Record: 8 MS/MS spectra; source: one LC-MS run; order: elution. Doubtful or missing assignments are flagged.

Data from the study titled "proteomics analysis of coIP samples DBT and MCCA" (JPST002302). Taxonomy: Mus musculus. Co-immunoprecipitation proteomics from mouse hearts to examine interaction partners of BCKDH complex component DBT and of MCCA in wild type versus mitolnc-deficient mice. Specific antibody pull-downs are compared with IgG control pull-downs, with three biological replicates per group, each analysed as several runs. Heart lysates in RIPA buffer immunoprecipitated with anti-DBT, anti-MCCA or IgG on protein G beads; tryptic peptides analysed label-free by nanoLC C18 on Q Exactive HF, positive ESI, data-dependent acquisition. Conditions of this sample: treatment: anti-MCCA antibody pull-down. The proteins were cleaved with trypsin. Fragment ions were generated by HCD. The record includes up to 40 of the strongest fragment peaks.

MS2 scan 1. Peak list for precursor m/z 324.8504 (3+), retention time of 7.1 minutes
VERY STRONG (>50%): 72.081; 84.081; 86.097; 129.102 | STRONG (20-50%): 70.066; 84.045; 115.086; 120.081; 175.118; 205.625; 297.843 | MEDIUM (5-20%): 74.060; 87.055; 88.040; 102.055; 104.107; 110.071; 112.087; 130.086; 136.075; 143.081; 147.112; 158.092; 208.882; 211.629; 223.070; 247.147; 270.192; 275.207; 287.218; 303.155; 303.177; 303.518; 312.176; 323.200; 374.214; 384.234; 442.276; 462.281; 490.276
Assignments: none made
Candidate sequences: not identified

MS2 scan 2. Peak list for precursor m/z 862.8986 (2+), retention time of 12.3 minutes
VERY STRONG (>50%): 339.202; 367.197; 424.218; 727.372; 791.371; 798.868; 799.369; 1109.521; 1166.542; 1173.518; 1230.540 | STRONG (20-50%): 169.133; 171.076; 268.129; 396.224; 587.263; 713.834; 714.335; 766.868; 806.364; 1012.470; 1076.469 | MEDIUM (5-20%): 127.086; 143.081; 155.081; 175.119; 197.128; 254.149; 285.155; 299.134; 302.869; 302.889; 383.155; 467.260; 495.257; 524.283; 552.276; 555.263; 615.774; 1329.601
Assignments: y1 175.119 | int(GPV) 254.149 | int(P[Oxidation]GP) 268.129 | b4 299.134 | int(P[Oxidation]GPV) 367.197 | int(PP[Oxidation]GD) 383.155 | int(P[Oxidation]GPVG) 424.218 | a6 467.260 | b6 495.257 | a7 524.283 | b7 552.276 | y11-CH4SO++ 555.263 | y11++ 587.263 | y12++ 615.774 | y14++ 713.834 | y14++ iso1 714.335 | y7-CH4SO 727.372 | y16-CH4SO++ 766.868 | y7 791.371 | y16++ 798.868 | y16++ iso1 799.369 | y10-CH4SO 1012.470 | y10 1076.469 | y11-CH4SO 1109.521 | y12-CH4SO 1166.542 | y11 1173.518 | y12 1230.540 | y13 1329.601
Candidate sequences: {"GAP[Oxidation]GPVGPP[Oxidation]GDP[Oxidation]GLM[Oxidation]GER": "40%"}

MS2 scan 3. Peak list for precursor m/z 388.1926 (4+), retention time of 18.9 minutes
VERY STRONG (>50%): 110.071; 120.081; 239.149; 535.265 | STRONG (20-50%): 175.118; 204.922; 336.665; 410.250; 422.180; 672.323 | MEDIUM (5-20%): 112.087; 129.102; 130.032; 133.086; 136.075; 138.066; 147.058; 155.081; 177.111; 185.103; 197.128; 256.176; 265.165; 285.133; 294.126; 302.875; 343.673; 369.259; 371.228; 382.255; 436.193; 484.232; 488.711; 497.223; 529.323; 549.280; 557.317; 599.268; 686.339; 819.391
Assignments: H immonium 110.071 | R-NH3 immonium 112.087 | b2-NH3++ 120.081 | int(PG) 155.081 | y1 175.118 | b2-NH3 239.149 | b2 256.176 | int(FH) 285.133 | y5++ 336.665 | a4 382.255 | b4 410.250 | y3 422.180 | y11+++ 484.232 | y7-NH3++ 488.711 | y7++ 497.223 | a5 529.323 | y4 535.265 | b5 557.317 | y9++ 599.268 | y5 672.323 | y6 819.391
Candidate sequences: {"VRPGFC[Propionamide]FHLC[Carbamidomethyl]SR": "90%"}
Bonds covered: 10 of 11; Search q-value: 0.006; From protein: ATP-dependent RNA helicase A (Dhx9, O70133); Taxon: Mus musculus; Stretches of unproven order: C10-S11

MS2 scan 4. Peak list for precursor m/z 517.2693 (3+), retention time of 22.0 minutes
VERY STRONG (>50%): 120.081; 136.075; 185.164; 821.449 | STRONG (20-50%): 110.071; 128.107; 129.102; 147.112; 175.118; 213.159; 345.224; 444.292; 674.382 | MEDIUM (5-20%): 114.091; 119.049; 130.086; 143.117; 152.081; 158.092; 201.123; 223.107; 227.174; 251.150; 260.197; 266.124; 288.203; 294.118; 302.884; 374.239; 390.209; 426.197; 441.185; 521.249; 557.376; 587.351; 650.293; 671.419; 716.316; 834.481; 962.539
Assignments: H immonium 110.071 | Y immonium 136.075 | y1-NH3 158.092 | y1 175.118 | y2 288.203 | y3 345.224 | y4 444.292 | y5 557.376 | y6 671.419 | b5 716.316 | y7 834.481 | y8 962.539
Candidate sequences: {"YC[Propionamide]LHQYNIVGLR": "70%"}

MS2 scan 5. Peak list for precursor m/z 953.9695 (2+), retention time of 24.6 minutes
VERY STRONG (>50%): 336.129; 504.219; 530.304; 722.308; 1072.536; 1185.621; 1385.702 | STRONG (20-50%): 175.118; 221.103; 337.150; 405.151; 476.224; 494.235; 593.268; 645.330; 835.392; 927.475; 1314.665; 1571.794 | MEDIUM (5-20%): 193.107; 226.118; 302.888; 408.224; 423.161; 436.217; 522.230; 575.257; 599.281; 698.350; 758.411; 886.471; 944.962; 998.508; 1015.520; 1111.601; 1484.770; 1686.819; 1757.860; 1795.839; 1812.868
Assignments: none made
Candidate sequences: unassigned

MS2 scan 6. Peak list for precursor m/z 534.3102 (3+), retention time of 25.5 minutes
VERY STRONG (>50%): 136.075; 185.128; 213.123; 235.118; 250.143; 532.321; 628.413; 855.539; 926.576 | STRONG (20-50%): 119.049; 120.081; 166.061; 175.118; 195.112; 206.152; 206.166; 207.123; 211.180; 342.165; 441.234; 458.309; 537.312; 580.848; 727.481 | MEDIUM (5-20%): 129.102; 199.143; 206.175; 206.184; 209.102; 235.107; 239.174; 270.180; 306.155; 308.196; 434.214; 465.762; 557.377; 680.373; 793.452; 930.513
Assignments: y1 175.118 | a2 185.128 | b2-H2O 195.112 | int(PH-CO) 207.123 | int(HA) 209.102 | b2 213.123 | int(PH) 235.118 | int(VAV) 270.180 | int(PHA) 306.155 | b3-H2O 308.196 | int(PHAQ) 434.214 | b4 441.234 | y4 458.309 | y10++ 532.321 | y5 557.377 | y11++ 580.848 | y6 628.413 | y7 727.481 | y8 855.539 | y9 926.576
Candidate sequences: {"[Delta:H(2)C(2)]-VSLDPHAQVAVGILR": "90%"}
Bonds covered: 10 of 14; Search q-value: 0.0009; From protein: Glycogen debranching enzyme (Agl, F8VPN4); Taxon: Mus musculus; Stretches of unproven order: V1-S2, L3-D4, G12-L14

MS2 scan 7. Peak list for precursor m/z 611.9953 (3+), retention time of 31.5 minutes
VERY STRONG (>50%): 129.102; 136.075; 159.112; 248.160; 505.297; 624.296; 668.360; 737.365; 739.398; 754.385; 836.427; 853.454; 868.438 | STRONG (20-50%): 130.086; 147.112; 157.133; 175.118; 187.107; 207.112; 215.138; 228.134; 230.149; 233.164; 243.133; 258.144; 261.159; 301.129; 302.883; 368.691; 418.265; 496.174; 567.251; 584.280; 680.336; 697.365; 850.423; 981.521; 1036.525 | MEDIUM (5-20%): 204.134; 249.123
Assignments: y1-H2O 129.102 | y1-NH3 130.086 | Y immonium 136.075 | y1 147.112 | int(LT) 215.138 | y2-H2O 230.149 | int(IE) 243.133 | y2 248.160 | int(SGL) 258.144 | int(YH) 301.129 | b6-H2O++ 368.691 | y4 418.265 | y5 505.297 | b4-NH3 567.251 | b4 584.280 | y6 668.360 | b5-NH3 680.336 | b5 697.365 | b13++ 737.365 | y7 739.398 | b6 754.385 | b7-NH3 836.427 | y8-H2O 850.423 | b7 853.454 | y8 868.438 | y9 981.521
Candidate sequences: {"[Acetyl]-QLYHLGVIEAYSGLTK": "70%"}

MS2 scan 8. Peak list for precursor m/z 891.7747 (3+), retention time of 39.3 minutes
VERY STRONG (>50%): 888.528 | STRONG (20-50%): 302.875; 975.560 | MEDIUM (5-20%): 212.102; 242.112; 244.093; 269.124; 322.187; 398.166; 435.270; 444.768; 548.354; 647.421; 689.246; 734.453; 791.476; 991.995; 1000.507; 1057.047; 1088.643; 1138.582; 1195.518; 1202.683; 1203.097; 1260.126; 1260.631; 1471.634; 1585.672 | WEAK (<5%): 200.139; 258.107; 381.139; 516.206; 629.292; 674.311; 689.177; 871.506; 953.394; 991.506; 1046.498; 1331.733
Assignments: int(PN) 212.102 | int(SPG) 242.112 | int(NE) 244.093 | int(QE) 258.107 | b3 269.124 | y2 322.187 | b4-NH3 381.139 | b4 398.166 | y3 435.270 | y8++ 444.768 | y4 548.354 | y5 647.421 | b6 674.311 | y6 734.453 | y7 791.476 | y8-NH3 871.506 | y8 888.528 | y9 975.560 | y17-H2O++ 991.506 | y17-NH3++ 991.995 | y17++ 1000.507 | y18++ 1057.047 | y10 1088.643 | y19++ 1138.582 | b10 1195.518 | y11 1202.683 | y20++ 1203.097 | y21++ 1260.126 | y21++ iso1 1260.631 | y12 1331.733 | b12 1471.634 | b13 1585.672
Candidate sequences: {"GPNEYIQEIEFENLSPGSVIIFR + a sodium ion in place of a proton (+21.982 Da) (site open)": "90%"}
From protein: Glycogen debranching enzyme (Agl, F8VPN4); Taxon: Mus musculus